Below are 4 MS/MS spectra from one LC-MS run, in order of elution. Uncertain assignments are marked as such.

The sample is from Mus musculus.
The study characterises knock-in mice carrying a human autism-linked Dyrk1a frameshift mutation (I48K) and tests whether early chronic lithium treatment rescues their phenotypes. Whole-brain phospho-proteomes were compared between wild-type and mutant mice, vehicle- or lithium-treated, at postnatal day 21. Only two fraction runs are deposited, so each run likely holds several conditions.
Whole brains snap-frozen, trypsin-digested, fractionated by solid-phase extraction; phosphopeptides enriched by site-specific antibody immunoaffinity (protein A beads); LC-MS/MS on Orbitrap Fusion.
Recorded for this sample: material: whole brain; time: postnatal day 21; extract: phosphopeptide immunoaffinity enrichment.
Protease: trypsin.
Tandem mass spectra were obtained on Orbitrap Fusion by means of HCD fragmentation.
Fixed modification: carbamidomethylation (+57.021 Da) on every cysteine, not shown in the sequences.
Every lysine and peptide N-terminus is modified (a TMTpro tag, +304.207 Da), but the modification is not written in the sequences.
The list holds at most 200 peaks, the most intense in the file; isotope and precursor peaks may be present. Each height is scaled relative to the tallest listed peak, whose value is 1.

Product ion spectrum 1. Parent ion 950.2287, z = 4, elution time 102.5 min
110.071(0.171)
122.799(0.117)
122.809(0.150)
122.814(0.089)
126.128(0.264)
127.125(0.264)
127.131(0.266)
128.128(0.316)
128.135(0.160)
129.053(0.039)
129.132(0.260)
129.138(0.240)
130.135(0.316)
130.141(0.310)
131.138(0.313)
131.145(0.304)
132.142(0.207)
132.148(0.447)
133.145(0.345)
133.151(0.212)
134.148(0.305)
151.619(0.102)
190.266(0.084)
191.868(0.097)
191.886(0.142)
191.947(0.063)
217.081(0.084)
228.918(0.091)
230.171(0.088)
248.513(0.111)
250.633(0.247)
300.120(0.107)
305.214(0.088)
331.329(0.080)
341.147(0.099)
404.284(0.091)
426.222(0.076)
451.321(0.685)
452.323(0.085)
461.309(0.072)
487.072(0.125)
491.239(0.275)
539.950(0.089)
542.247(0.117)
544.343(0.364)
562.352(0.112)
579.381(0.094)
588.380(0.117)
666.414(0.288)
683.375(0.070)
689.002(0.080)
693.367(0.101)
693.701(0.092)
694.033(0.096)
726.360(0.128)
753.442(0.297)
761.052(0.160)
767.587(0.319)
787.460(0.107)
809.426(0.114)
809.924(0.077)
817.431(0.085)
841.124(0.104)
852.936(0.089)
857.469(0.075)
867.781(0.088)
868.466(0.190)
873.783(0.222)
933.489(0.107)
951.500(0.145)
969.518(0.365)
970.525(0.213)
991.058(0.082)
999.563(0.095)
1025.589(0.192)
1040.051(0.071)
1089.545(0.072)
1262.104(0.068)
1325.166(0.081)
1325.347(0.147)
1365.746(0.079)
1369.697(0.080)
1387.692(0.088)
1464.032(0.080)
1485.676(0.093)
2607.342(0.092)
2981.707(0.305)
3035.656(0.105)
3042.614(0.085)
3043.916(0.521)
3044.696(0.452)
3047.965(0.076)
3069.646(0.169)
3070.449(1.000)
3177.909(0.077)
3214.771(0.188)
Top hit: VGT(ph)PTDIHSEKELPIT(ph)NDITDSSQK, probability 0.65; alternatively VGT(ph)PTDIHS(ph)EKELPITNDITDSSQK, probability 0.25
The fragments leave the site open.
Fragment ions (best match): 451.321 (y1), 579.381 (y2), 666.414 (y3), 753.442 (y4), 868.466 (y5), 969.518 (y6), 404.284 (b1), 461.309 (b2), 867.781 (b17 3+), 562.352 (y2-NH3), 426.222 (y5-NH3 2+), 544.343 (b3-H3PO4), 857.469 (b6-H3PO4), 999.563 (b13-H3PO4 2+), 1040.051 (b13-NH3 2+), 110.071 (immonium H), 305.214 (cleaved tag), 126.128 (reporter), 127.125 (reporter), 127.131 (reporter), 128.128 (reporter), 128.135 (reporter), 129.132 (reporter), 129.138 (reporter), 130.135 (reporter), 130.141 (reporter), 131.138 (reporter), 131.145 (reporter), 132.142 (reporter), 132.148 (reporter), 133.145 (reporter), 133.151 (reporter), 134.148 (reporter), 452.323 (y1 M+1), 970.525 (y6 M+1)

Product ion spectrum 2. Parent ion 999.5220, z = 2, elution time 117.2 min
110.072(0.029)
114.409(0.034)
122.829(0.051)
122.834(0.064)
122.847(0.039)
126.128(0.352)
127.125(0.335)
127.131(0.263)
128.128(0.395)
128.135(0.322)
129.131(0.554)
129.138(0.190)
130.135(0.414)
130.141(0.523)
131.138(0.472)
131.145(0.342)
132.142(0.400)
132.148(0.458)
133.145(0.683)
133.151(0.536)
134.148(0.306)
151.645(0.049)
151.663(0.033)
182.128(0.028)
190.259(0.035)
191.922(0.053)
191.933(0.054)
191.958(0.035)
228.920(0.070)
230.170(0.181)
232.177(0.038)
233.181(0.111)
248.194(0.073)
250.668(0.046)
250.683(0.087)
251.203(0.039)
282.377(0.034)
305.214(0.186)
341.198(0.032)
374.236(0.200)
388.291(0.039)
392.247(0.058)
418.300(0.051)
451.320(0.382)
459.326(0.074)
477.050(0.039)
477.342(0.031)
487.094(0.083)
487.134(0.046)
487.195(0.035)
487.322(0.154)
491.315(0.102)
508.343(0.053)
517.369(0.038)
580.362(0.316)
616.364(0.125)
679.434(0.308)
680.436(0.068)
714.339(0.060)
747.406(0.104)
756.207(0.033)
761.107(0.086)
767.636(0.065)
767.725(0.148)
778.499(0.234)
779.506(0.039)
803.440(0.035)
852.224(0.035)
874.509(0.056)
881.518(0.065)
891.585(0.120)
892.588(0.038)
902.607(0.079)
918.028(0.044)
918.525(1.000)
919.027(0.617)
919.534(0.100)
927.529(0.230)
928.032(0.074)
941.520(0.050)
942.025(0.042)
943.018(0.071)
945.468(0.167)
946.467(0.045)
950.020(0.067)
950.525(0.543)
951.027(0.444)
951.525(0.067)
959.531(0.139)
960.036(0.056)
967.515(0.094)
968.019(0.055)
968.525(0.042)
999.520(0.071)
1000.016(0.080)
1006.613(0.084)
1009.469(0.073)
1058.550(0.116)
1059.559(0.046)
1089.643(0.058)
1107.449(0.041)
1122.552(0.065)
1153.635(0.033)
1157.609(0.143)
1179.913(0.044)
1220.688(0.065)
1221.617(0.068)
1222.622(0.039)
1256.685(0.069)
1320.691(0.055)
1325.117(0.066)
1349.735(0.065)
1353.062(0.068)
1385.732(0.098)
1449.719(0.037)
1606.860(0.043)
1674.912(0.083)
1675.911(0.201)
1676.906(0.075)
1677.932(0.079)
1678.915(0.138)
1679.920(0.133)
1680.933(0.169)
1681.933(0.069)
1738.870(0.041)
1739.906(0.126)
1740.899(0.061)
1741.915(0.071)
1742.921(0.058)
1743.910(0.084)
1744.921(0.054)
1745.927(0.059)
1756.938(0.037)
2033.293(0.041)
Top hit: S(ph)IEMM(ox)DIVVEK, probability 0.98
Share of listed intensity explained: 58%
Fragment ions: 451.320 (y1), 580.362 (y2), 679.434 (y3), 778.499 (y4), 891.585 (y5), 1006.613 (y6), 1153.635 (y7), 714.339 (b3), 1107.449 (b6), 1089.643 (y7-CH4SO), 1220.688 (y8-CH4SO), 1349.735 (y9-CH4SO), 487.322 (b2-H3PO4), 616.364 (b3-H3PO4), 747.406 (b4-H3PO4), 1009.469 (b6-H3PO4), 1122.552 (b7-H3PO4), 1221.617 (b8-H3PO4), 1320.691 (b9-H3PO4), 1449.719 (b10-H3PO4), 950.525 (p-H3PO4 2+), 967.515 (p-CH4SO 2+), 305.214 (cleaved tag), 126.128 (reporter), 127.125 (reporter), 127.131 (reporter), 128.128 (reporter), 128.135 (reporter), 129.131 (reporter), 129.138 (reporter), 130.135 (reporter), 130.141 (reporter), 131.138 (reporter), 131.145 (reporter), 132.142 (reporter), 132.148 (reporter), 133.145 (reporter), 133.151 (reporter), 134.148 (reporter), 680.436 (y3 M+1), 779.506 (y4 M+1), 892.588 (y5 M+1), 951.027 (p-H3PO4 2+ M+1), 951.525 (p-H3PO4 2+ M+2), 968.019 (p-CH4SO 2+ M+1), 968.525 (p-CH4SO 2+ M+2), 1222.622 (b8-H3PO4 M+1)

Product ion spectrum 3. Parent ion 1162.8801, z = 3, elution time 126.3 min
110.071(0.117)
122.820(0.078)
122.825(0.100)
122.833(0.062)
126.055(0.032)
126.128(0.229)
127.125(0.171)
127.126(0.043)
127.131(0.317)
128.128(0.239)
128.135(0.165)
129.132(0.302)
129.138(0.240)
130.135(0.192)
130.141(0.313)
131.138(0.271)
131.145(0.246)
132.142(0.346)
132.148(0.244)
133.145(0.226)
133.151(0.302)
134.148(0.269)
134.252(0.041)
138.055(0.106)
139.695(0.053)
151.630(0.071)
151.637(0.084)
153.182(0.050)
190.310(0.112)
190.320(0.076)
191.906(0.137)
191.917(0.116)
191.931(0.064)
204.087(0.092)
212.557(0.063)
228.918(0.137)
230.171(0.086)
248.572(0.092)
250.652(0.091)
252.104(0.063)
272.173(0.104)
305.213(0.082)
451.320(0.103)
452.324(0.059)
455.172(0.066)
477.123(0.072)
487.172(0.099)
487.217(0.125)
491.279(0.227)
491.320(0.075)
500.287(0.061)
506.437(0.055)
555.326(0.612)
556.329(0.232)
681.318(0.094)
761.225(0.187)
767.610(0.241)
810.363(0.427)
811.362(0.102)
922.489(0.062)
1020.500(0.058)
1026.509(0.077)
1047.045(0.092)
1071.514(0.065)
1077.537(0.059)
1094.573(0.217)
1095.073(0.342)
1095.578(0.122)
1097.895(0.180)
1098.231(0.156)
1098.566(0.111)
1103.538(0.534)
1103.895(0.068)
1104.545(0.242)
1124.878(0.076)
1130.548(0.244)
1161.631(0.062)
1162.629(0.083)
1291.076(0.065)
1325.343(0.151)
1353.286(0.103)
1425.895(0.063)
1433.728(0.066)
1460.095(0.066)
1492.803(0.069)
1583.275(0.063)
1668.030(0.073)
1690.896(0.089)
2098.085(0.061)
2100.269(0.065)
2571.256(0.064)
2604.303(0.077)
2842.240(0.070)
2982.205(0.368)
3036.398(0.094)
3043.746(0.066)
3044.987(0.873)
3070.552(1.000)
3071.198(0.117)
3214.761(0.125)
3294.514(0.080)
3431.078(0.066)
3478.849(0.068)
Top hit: SCEEPLT(ph)PPPHS(ph)PTSMLQLIHDPVSPR, probability 0.90
Share of listed intensity explained: 48%
Fragment ions: 272.173 (y2), 555.326 (y5), 1492.803 (y13), 1690.896 (y15), 681.318 (b3), 810.363 (b4), 1020.500 (b6), 1094.573 (y20-H3PO4 2+), 1103.538 (b7-H3PO4), 3294.514 (b26-H2O), 110.071 (immonium H), 305.213 (cleaved tag), 126.128 (reporter), 127.125 (reporter), 127.126 (reporter), 127.131 (reporter), 128.128 (reporter), 128.135 (reporter), 129.132 (reporter), 129.138 (reporter), 130.135 (reporter), 130.141 (reporter), 131.138 (reporter), 131.145 (reporter), 132.142 (reporter), 132.148 (reporter), 133.145 (reporter), 133.151 (reporter), 134.148 (reporter), 556.329 (y5 M+1), 811.362 (b4 M+1), 1095.073 (y20-H3PO4 2+ M+1), 1095.578 (y20-H3PO4 2+ M+2), 1104.545 (b7-H3PO4 M+1)

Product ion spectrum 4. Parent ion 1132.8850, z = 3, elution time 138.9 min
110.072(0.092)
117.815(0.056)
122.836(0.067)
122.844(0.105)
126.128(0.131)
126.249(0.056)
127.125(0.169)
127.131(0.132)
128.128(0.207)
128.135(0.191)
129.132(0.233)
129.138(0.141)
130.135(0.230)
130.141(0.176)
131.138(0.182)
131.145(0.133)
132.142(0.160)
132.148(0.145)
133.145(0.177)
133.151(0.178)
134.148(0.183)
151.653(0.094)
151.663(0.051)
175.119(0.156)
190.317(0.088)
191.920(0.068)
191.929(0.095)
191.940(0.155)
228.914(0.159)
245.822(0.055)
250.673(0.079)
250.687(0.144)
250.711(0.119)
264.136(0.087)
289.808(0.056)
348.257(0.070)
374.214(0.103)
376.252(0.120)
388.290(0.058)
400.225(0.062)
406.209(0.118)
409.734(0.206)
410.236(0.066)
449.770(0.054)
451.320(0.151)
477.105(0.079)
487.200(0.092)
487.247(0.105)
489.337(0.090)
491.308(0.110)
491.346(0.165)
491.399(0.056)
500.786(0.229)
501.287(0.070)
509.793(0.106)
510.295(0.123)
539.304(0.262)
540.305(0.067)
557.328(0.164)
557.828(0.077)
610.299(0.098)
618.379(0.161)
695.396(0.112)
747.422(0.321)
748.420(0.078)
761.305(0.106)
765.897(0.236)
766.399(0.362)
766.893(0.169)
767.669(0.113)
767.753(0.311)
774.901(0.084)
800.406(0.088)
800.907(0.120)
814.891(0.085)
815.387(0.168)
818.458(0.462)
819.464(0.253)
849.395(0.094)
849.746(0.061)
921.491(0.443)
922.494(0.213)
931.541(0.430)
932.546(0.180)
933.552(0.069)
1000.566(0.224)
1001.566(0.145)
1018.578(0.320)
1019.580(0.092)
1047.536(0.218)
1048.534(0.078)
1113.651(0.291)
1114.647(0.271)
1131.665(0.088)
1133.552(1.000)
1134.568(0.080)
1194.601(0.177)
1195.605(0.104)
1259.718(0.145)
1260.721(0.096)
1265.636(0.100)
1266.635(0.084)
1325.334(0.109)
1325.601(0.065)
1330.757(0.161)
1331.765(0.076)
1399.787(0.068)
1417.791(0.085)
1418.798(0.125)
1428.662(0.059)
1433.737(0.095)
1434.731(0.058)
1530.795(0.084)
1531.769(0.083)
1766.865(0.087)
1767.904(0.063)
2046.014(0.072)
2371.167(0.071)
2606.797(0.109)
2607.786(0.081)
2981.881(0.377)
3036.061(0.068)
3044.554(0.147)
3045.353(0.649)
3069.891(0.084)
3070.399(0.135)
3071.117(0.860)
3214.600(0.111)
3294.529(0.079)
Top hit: ALEEALSIQASPSS(ph)PPAAFGS(ph)PEGVGGHLR, probability 0.95
Share of listed intensity explained: 53%
Fragment ions: 175.119 (y1), 539.304 (y5), 695.396 (y7), 921.491 (y9), 814.891 (y16 2+), 1325.601 (y26 2+), 376.252 (b1), 489.337 (b2), 618.379 (b3), 747.422 (b4), 818.458 (b5), 931.541 (b6), 1018.578 (b7), 1259.718 (b9), 1330.757 (b10), 1417.791 (b11), 1047.536 (y11-H3PO4), 1194.601 (y12-H3PO4), 1265.636 (y13-H3PO4), 1433.737 (y15-H3PO4), 1530.795 (y16-H3PO4), 765.897 (y16-H3PO4 2+), 849.395 (y17-H3PO4 2+), 1000.566 (b7-H2O), 1113.651 (b8-H2O), 1399.787 (b11-H2O), 348.257 (a1), 110.072 (immonium H), 126.128 (reporter), 127.125 (reporter), 127.131 (reporter), 128.128 (reporter), 128.135 (reporter), 129.132 (reporter), 129.138 (reporter), 130.135 (reporter), 130.141 (reporter), 131.138 (reporter), 131.145 (reporter), 132.142 (reporter), 132.148 (reporter), 133.145 (reporter), 133.151 (reporter), 134.148 (reporter), 540.305 (y5 M+1), 748.420 (b4 M+1), 766.399 (y16-H3PO4 2+ M+1), 766.893 (y16-H3PO4 2+ M+2), 819.464 (b5 M+1), 922.494 (y9 M+1), 932.546 (b6 M+1), 933.552 (b6 M+2), 1001.566 (b7-H2O M+1), 1019.580 (b7 M+1), 1048.534 (y11-H3PO4 M+1), 1114.647 (b8-H2O M+1), 1195.605 (y12-H3PO4 M+1), 1260.721 (b9 M+1), 1266.635 (y13-H3PO4 M+1), 1331.765 (b10 M+1), 1418.798 (b11 M+1), 1434.731 (y15-H3PO4 M+1)